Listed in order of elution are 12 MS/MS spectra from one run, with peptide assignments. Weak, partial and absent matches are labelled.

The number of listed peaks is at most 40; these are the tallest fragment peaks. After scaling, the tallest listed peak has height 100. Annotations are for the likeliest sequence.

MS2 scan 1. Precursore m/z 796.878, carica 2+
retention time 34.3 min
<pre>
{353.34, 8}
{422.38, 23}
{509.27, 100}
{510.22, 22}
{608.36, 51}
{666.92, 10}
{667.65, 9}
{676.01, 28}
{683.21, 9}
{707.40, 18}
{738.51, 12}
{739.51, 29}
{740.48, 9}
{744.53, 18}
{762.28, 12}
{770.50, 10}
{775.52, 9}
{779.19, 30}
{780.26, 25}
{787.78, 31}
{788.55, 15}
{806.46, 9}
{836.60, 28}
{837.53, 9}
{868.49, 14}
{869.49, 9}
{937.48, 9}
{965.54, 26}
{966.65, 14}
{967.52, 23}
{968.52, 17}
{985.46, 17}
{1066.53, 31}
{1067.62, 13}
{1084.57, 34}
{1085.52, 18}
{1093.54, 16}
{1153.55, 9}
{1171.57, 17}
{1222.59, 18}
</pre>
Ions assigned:
422.38 → y3
509.27 → y4
510.22 → y4+i
608.36 → y5
676.01 → y11²⁺
707.40 → y6
787.78 → prec-H2O²⁺
836.60 → y7
837.53 → y7+i
868.49 → b7-H2O
869.49 → b7-H2O+i
965.54 → y8
966.65 → y8+i
967.52 → b8-H2O
968.52 → b8-H2O+i
985.46 → b8
1066.53 → b9-H2O
1067.62 → b9-H2O+i
1084.57 → b9
1085.52 → b9+i
1093.54 → y9
1153.55 → b10-H2O
1171.57 → b10
1222.59 → y10
Call: ELQEQEEVVSC[+71.0371]TK, probability 70%

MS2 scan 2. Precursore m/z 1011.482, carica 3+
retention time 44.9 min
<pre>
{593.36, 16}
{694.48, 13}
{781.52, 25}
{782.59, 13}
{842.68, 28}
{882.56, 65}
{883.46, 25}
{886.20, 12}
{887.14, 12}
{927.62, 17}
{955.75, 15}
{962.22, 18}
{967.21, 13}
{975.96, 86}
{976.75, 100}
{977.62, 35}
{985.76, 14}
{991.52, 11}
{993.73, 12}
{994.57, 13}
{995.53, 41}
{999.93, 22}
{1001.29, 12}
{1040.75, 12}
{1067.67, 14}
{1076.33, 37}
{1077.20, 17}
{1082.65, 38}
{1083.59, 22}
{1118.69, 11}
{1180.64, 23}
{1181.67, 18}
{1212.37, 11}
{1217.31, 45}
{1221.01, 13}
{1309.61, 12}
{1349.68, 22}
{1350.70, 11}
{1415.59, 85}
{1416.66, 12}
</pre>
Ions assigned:
593.36 → y5
694.48 → y6
781.52 → y7
782.59 → y7+i
842.68 → y15²⁺
882.56 → y8
883.46 → y8+i
955.75 → b17²⁺
967.21 → y18-H2O²⁺
975.96 → y18²⁺
995.53 → y9
1076.33 → b19²⁺
1082.65 → b9
1083.59 → b9+i
1180.64 → y11
1181.67 → y11+i
1217.31 → y22²⁺
1221.01 → b22²⁺
1309.61 → y12
1349.68 → b12
1350.70 → b12+i
Call: VEDKQPEQQPAVC[+71.0371]EAEGQLTSTSETTR, probability 40%

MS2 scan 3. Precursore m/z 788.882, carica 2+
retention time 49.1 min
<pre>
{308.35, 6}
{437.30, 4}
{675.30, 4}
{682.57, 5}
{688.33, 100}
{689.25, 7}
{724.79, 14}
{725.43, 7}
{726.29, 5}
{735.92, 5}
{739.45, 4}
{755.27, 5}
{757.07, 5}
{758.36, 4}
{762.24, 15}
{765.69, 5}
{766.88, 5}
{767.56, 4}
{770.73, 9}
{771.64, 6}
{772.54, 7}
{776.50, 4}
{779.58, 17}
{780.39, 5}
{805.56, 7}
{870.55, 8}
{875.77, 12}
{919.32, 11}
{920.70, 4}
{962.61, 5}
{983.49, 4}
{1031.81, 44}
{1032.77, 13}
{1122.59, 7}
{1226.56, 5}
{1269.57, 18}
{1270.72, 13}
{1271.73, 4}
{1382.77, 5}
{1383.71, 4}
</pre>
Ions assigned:
755.27 → b7-H2O
779.58 → prec-H2O²⁺
962.61 → y8
Call: DLC[+57.0215]IISAQNVQC[+57.0215]R, probability 55%

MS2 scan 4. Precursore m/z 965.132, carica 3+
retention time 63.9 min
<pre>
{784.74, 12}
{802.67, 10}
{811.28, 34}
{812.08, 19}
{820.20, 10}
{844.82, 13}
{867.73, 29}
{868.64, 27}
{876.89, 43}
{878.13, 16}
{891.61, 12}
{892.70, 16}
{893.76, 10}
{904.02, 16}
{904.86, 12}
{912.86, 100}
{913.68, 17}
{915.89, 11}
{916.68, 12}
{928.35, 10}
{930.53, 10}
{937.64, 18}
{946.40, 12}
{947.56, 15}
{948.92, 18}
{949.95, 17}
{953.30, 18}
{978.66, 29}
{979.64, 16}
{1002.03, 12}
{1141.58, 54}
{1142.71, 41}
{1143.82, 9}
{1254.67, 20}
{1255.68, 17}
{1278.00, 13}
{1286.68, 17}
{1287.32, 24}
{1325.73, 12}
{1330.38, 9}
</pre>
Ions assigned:
844.82 → y15²⁺
876.89 → b15²⁺
891.61 → y8
930.53 → b8-NH3
947.56 → b8
978.66 → y9
979.64 → y9+i
1002.03 → b17²⁺
1141.58 → y10
1142.71 → y10+i
1254.67 → y11
1255.68 → y11+i
1287.32 → b22²⁺
1325.73 → y12
Call: KETISLQM[+15.9949]EEFN[+0.9840]TAIYSNDDLLSSK, probability 60% / KETISLQM[+15.9949]EEFNTAIYSNDDLLSSK with an M+1 precursor, probability 20% / KETISLQ[+0.9840]M[+15.9949]EEFNTAIYSNDDLLSSK, probability 5%
The extra dalton could be deamidation or an isotope peak.
From protein: Reticulon-4 (Rtn4, Q99P72); Taxon: Mus musculus

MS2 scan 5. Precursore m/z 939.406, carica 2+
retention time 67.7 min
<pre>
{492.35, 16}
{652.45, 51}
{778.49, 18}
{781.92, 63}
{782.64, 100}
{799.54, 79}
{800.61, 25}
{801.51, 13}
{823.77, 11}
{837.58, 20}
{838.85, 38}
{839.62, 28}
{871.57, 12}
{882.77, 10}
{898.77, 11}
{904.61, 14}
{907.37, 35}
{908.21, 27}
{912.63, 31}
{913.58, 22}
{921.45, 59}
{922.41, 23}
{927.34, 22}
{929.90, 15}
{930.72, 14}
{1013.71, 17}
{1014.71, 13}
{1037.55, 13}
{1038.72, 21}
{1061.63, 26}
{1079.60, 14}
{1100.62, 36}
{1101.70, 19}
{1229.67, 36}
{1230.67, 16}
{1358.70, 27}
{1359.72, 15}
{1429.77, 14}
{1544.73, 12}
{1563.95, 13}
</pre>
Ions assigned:
492.35 → y4
652.45 → y5
778.49 → b7
799.54 → y6
800.61 → y6+i
912.63 → y7
913.58 → y7+i
1013.71 → y8
1014.71 → y8+i
1079.60 → b10
1100.62 → y9
1101.70 → y9+i
1229.67 → y10
1230.67 → y10+i
1358.70 → y11
1359.72 → y11+i
1429.77 → y12
1544.73 → y13
Call: M[+15.9949]EGN[+0.9840]AEESTLFC[+57.0215]FAVR, probability 98%
Elemental formula: C79H120N20O29S2; Order not shown by the fragments: M1-G3, F13-R16

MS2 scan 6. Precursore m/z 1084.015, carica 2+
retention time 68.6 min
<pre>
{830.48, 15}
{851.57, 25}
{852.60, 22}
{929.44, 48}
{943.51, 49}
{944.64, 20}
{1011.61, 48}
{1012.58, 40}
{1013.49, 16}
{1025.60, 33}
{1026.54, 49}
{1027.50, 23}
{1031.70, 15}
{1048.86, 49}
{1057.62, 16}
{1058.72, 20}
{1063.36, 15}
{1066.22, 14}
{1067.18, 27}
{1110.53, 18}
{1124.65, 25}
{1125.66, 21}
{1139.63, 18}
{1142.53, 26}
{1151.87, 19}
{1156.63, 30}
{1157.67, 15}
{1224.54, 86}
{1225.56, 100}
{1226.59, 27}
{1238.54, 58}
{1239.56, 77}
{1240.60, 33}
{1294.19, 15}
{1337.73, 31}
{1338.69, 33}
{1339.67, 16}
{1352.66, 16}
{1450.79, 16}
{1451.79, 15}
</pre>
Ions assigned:
830.48 → b7
851.57 → y7
943.51 → b8
944.64 → b8+i
1011.61 → y8
1057.62 → b9
1110.53 → y9
1139.63 → b10-NH3
1156.63 → b10
1157.67 → b10+i
1224.54 → y10
1337.73 → y11
1450.79 → y12
1451.79 → y12+i
Call: GQC[+57.0215]D[+14.0157]LELINVC[+57.0215]NENSLFK, probability 25% / GQC[+57.0215]DLE[+14.0157]LINVC[+57.0215]NENSLFK, probability 15%
The fragments leave the site open.

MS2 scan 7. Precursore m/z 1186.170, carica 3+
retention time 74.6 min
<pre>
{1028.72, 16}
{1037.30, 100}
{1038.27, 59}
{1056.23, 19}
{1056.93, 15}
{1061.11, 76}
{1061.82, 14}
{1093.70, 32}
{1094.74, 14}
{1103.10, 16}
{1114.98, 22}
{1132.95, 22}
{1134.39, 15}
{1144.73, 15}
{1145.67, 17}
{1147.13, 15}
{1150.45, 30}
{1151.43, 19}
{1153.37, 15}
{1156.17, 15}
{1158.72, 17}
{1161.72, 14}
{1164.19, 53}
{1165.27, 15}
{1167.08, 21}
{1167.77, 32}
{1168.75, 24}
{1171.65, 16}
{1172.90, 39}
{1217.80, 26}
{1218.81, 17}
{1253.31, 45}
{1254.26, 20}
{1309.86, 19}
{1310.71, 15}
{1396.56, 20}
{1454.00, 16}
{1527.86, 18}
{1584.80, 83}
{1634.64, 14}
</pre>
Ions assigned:
1037.30 → y17²⁺
1056.93 → y27³⁺
1093.70 → y18²⁺
1167.77 → y19²⁺
1253.31 → y21²⁺
1396.56 → y24²⁺
1454.00 → y25²⁺
1584.80 → y27²⁺
1634.64 → y28²⁺
Call: GC[+57.0215]AVDM[+15.9949]DTALATFIPHDN[+0.9840]GPAAIEEC[+57.0215]C[+57.0215]NWFR with an M+1 precursor, probability 50% / GC[+57.0215]AVDM[+15.9949]DTALATFIPHDNGPAAIEEC[+57.0215]C[+57.0215]N[+0.9840]WFR with an M+1 precursor, probability 10%

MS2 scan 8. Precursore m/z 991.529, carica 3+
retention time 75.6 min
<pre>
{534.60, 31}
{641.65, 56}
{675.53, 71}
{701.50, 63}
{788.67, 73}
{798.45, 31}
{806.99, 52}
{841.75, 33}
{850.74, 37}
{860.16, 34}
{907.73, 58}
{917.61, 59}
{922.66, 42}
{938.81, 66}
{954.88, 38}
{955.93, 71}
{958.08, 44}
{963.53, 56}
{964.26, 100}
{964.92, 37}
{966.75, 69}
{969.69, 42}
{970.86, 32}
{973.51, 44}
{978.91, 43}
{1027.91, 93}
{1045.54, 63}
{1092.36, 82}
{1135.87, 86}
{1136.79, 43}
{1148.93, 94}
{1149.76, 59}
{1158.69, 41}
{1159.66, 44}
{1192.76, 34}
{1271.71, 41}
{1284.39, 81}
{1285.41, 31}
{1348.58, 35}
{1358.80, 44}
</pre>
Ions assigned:
534.60 → b10²⁺
641.65 → b12²⁺
675.53 → y6
701.50 → b6
788.67 → y7
798.45 → b7
806.99 → b15²⁺
850.74 → b16²⁺
917.61 → y8
963.53 → b18²⁺
1027.91 → b19²⁺
1045.54 → y9
1092.36 → b20²⁺
1135.87 → y21²⁺
1148.93 → b21²⁺
1158.69 → y10
1271.71 → y11
1284.39 → b24²⁺
1348.58 → b25²⁺
1358.80 → y12
Call: RLESSKPPGDVDMSLSLLQEISALQEK with an M+2 precursor, probability 99%
Elemental formula: C127H216N34O45S; From protein: CAP-Gly domain-containing linker protein 1 (Clip1, Q922J3); Taxon: Mus musculus; Order not shown by the fragments: R1-K6, P8-D10, V11-D12, M13-L15, S22-L24, E26-K27

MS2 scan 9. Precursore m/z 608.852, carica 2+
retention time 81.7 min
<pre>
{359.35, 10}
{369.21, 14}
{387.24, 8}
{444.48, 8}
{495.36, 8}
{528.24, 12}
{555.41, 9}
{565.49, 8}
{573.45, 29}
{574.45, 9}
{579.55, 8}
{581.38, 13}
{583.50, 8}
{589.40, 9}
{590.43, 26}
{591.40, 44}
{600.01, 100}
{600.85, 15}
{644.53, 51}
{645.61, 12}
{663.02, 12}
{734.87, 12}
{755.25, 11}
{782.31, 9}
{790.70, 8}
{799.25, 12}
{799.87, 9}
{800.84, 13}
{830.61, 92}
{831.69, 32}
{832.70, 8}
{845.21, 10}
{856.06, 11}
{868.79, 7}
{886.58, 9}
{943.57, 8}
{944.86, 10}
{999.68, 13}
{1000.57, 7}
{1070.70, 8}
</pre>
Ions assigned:
359.35 → a4
369.21 → b4-H2O
387.24 → b4
444.48 → y4
555.41 → b5-H2O
573.45 → b5
574.45 → b5+i
600.01 → prec-H2O²⁺
644.53 → y6
645.61 → y6+i
830.61 → y7
831.69 → y7+i
868.79 → b8-H2O
886.58 → b8
943.57 → y8
999.68 → b9
1000.57 → b9+i
1070.70 → b10
Call: N[+0.9840]GTLWSLIIAK, probability 98%
Elemental formula: C57H93N13O16; From protein: E3 ubiquitin-protein ligase listerin (Ltn1, Q6A009); Taxon: Mus musculus; Order not shown by the fragments: N1-T3, S6-L7

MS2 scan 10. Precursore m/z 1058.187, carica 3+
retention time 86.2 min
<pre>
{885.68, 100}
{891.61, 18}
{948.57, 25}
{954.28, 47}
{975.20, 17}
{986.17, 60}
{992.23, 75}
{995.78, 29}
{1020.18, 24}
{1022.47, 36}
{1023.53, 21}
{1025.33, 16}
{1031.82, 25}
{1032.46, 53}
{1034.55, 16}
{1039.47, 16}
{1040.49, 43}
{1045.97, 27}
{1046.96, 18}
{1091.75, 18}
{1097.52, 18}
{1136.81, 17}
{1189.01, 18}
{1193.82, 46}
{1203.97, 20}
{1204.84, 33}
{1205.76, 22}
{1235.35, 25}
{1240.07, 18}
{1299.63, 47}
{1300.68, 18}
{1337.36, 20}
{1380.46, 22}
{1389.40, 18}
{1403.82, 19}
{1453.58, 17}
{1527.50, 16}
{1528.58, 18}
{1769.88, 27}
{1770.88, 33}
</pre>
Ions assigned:
885.68 → b16²⁺
891.61 → y8
1193.82 → y12
1240.07 → b24²⁺
1299.63 → b12
1300.68 → b12+i
1380.46 → b27-H2O²⁺
1389.40 → b27²⁺
1403.82 → y14
1769.88 → b16
1770.88 → b16+i
Call: APVPIDDNFC[+57.0215]GLDINQPLGGSTPVEGLTLY, probability 60%

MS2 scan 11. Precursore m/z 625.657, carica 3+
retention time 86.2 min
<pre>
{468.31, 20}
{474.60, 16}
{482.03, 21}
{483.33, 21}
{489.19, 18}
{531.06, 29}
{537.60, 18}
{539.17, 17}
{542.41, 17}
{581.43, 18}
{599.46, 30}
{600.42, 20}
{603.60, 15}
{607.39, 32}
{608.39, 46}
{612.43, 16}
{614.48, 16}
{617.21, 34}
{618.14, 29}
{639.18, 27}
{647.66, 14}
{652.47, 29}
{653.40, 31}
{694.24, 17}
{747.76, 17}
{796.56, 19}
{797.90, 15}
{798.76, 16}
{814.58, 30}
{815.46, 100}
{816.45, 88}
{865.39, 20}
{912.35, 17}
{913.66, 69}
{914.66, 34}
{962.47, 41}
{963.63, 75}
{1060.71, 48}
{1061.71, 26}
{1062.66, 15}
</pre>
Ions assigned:
468.31 → b5-H2O
482.03 → y7²⁺
531.06 → b10²⁺
581.43 → b6-H2O
599.46 → b6
603.60 → b11-H2O²⁺
612.43 → b11²⁺
639.18 → y10²⁺
652.47 → y5
694.24 → b12²⁺
796.56 → b8-H2O
814.58 → b8
815.46 → y6 or b14²⁺
865.39 → b15²⁺
913.66 → b9
914.66 → b9+i
962.47 → y7
1060.71 → b10
Call: N[+0.9840]GLSLISQVFYYQDVK, probability 90%
Elemental formula: C87H131N19O27; From protein: E3 ubiquitin-protein ligase UBR1 (Ubr1, O70481); Taxon: Mus musculus; Order not shown by the fragments: N1-I6, S7-Q8, Q13-V15

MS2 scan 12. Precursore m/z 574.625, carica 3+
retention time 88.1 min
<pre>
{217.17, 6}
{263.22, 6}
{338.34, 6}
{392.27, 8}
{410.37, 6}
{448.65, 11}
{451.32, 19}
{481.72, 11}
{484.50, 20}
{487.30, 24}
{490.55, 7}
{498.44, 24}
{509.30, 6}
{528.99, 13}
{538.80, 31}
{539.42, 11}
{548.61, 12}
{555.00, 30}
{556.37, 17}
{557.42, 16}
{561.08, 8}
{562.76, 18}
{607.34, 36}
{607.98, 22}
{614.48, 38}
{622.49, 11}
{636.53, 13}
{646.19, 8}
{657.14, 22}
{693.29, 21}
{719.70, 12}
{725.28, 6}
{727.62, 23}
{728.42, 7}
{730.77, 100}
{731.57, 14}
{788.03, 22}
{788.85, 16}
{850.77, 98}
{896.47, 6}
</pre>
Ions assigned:
263.22 → b2
338.34 → y2
392.27 → b6²⁺ or b3-H2O
410.37 → b3
448.65 → b7²⁺
451.32 → y3
498.44 → b8²⁺
509.30 → b4
538.80 → y8²⁺
555.00 → b9²⁺
607.34 → y9²⁺
614.48 → y4
636.53 → b10²⁺
657.14 → y10²⁺
693.29 → b11²⁺
727.62 → y5
730.77 → y11²⁺
788.03 → y12²⁺
896.47 → b7
Call: FDFVHDLVLYLYR plus a sodium ion in place of a proton (+21.982 Da), site not determined, probability 90%

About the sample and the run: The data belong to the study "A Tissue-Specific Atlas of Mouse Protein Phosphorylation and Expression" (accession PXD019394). Derived from Mus musculus. Conditions of this sample: run type: fraction series; material: brain; extract: whole proteome, in-gel tryptic digest; fraction: 3. The proteins underwent trypsin digestion. Mass spectrometer LTQ Orbitrap, fragmentation CID. Fragment tolerance: 0.5 m/z.